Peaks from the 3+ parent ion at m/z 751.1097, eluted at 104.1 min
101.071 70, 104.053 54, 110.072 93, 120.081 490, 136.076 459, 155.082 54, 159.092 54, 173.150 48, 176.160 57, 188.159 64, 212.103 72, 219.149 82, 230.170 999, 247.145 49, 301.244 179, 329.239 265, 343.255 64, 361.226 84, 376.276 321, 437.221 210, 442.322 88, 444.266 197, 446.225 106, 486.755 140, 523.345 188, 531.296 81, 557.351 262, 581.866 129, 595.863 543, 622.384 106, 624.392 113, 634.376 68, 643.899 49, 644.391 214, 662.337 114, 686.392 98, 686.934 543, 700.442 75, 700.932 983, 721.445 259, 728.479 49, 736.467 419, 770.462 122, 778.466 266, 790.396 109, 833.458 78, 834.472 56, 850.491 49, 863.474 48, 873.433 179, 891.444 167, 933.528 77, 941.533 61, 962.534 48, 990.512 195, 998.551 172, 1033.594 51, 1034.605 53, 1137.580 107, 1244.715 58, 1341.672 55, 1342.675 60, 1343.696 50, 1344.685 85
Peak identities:
622.384 → y(5)
721.445 → y(6) +V
361.226 → y(6)(2+)
343.255 → b(1) +[+229.1629]-L
770.462 → b(5)
933.528 → b(6) +Y
101.071 → immonium Q
136.076 → immonium Y
230.170 → cleaved tag
Ranked matches:
* [+229.1629]-LALENYITALQAVPPRPR, probability 0.90
Mods: a TMT 6/10/11-plex tag on the N-terminus
Formula: C100[13C]4H172N27[15N]O27
Theoretical neutral mass: 2250.3051 Da
Share of listed intensity explained: 21%
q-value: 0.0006
Residues whose order the peaks leave open: A2-N5, I7-A12, P14-R18

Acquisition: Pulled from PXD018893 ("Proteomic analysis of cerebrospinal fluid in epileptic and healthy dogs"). The sample was prepared from Canis lupus familiaris. Enzymatic digestion was performed using trypsin. Spectrometer: Q Exactive Plus.